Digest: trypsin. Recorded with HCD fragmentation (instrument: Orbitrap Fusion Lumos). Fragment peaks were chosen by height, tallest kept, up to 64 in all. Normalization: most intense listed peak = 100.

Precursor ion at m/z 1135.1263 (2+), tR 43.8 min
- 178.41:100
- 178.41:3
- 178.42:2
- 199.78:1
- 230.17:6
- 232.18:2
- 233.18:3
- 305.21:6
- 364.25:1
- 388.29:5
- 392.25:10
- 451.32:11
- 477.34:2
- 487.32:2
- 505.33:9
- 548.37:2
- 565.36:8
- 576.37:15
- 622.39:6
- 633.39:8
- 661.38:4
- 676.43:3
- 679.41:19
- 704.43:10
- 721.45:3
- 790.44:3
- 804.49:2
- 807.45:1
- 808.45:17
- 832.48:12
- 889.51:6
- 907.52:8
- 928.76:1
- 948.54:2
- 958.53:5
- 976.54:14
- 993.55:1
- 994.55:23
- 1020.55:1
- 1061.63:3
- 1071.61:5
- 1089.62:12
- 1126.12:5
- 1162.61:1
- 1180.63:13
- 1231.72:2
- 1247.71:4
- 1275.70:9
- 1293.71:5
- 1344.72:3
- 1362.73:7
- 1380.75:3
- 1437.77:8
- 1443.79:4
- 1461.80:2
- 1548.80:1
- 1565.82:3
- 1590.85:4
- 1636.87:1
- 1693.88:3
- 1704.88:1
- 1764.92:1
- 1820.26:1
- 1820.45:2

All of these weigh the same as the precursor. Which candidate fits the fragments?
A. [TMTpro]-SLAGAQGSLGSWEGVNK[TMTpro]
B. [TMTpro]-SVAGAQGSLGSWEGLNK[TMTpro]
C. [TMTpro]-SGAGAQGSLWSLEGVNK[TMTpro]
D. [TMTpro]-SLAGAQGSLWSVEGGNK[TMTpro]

Pick D, [TMTpro]-SLAGAQGSLWSVEGGNK[TMTpro]. Matched b and y ions per candidate: 22 for A, 5 for B, 6 for C and 29 for D.

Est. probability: 99%
Ion assignments:
305.21	tag ion
364.25	a1
392.25	b1
451.32	y1
477.34	a2
487.32	b2-18
505.33	b2
548.37	a3
565.36	y2
576.37	b3
622.39	y3
633.39	b4
676.43	a5
679.41	y4
704.43	b5
790.44	y5-18
804.49	a6
808.45	y5
832.48	b6
889.51	b7
907.52	y6
948.54	a8
958.53	b8-18
976.54	b8
994.55	y7
1061.63	a9
1071.61	b9-18
1089.62	b9
1126.12	p-18(2+)
1162.61	y8-18
1180.63	y8
1247.71	a10
1275.70	b10
1293.71	y9
1344.72	b11-18
1362.73	b11
1380.75	y10
1437.77	y11
1443.79	b12-18
1461.80	b12
1548.80	y12-17
1565.82	y12
1590.85	b13
1636.87	y13
1693.88	y14
1704.88	b15
1764.92	y15